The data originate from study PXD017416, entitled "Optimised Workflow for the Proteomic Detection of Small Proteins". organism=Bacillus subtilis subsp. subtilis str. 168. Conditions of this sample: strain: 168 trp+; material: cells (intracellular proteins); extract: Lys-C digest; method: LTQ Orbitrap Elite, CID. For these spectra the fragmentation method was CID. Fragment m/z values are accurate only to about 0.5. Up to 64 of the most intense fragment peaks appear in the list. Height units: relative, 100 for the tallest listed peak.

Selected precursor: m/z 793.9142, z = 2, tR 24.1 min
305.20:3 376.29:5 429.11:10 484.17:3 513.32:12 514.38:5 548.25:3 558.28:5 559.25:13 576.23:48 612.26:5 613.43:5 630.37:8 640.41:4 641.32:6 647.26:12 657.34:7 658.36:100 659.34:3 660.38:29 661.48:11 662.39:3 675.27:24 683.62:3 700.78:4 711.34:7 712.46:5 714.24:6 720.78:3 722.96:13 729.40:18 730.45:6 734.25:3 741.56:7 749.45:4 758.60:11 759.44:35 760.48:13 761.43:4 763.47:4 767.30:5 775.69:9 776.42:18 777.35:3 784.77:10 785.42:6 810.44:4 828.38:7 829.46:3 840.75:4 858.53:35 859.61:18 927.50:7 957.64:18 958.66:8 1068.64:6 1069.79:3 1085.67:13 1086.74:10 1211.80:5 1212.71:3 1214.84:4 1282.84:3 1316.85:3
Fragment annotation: 305.20 (y3) | 376.29 (y4) | 484.17 (b5-H2O) | 513.32 (y5) | 514.38 (y5 M+1) | 612.26 (b6-H2O) | 613.43 (b6-NH3) | 630.37 (b6) | 658.36 (y12^2+) | 660.38 (y6) | 661.48 (y6 M+1) | 711.34 (b7-H2O) | 722.96 (y13^2+) | 729.40 (b7) | 730.45 (b7 M+1) | 758.60 (y14^2+) | 759.44 (y7) | 760.48 (y7 M+1) | 784.77 (prec-H2O^2+) | 810.44 (b8-H2O) | 828.38 (b8) | 829.46 (b8 M+1) | 858.53 (y8) | 859.61 (y8 M+1) | 927.50 (b9) | 957.64 (y9) | 958.66 (y9 M+1) | 1068.64 (y10-NH3) | 1069.79 (y10-NH3 M+1) | 1085.67 (y10) | 1086.74 (y10 M+1) | 1214.84 (y11)
Match: AAETEQVVVFHAGTK
Confidence in the match: almost certain, 99%
Modified residues: none
Precursor error: +2.4 ppm
Share of listed intensity explained: 64%
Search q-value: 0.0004
Source protein: Phosphoribosylamine--glycine ligase (purD, P12039)
Organism: Bacillus subtilis
Measured neutral mass: 1585.814 Da
Termini: one end was not made by the enzyme